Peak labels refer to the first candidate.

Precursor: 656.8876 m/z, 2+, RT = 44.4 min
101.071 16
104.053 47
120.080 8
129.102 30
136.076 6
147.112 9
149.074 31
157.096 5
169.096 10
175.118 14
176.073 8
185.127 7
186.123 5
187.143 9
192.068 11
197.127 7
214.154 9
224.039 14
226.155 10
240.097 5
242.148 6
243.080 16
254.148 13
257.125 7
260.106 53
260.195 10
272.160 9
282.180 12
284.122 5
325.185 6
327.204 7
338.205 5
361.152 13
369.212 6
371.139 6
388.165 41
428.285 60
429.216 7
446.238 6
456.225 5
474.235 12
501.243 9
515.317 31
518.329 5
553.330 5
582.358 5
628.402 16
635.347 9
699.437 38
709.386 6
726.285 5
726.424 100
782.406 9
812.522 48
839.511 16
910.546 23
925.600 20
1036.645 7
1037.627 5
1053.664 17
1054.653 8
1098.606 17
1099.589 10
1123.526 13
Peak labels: 428.285 is y4; 260.106 is b2; 812.522 is y8; 104.053 is immonium M; 388.165 is b3; 699.437 is y7; 515.317 is y5; 129.102 is y1-18; 925.600 is y9; 1053.664 is y10; 628.402 is y6; 243.080 is b2-17; 101.071 is immonium Q; 282.180 is internal PAL; 169.096 is internal PA; 260.195 is y2; 147.112 is y1; 501.243 is b4; 214.154 is internal QI-28; 1036.645 is y10-17; 257.125 is internal QQ; 185.127 is internal LA; 369.212 is internal ALSP; 242.148 is internal QI; 371.139 is b3-17; 582.358 is y11-18^2+; 518.329 is y10-18^2+
Rank 1: MQQILALSPALK - 0.99
Elemental formula: C59H105N15O16S
Precursor error: +1.7 ppm
Order not shown by the fragments: M1-Q2, P9-A10
Another precursor seems to contribute: LTGMAIPLNNLR/2 at m/z 656.87, with 175.118 is y1; 272.160 is b3; 474.235 is b5; 726.424 is y6; 839.511 is y7; 910.546 is y8; 1098.606 is y10

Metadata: Proteins were proteolysed with trypsin. Mass spectrometer: Q Exactive HF.